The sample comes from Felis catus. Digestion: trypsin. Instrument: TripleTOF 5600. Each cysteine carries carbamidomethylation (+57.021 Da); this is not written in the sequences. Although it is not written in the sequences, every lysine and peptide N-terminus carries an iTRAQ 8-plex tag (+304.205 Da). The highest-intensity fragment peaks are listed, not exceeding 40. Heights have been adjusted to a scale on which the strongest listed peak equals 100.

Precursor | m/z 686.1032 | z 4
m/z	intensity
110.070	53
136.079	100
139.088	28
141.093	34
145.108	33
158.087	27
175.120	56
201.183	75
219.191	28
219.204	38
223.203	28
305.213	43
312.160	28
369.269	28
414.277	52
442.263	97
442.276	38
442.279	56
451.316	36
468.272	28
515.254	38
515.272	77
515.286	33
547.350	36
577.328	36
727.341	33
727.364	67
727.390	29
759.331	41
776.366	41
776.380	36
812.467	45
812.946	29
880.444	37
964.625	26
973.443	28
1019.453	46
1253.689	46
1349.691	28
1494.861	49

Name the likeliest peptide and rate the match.
KLNECLQEVYEPDWPGR (almost certain)

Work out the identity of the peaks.
* 175.120 = y1
* 305.213 = tag ion
* 515.272 = y4
* 547.350 = b4^2+
* 727.341 = y6
* 812.467 = b8^2+
* 964.625 = b3
* 1019.453 = y8
* 1253.689 = b5
* 1494.861 = b7

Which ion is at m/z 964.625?
Assignment for m/z 964.625: b3, i.e. the first 3 residues (KLN), charge 1+.

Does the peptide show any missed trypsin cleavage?
1, after K1.

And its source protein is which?
Bridging integrator 1 (BIN1, A0ABI7YY02), residues 81 to 97.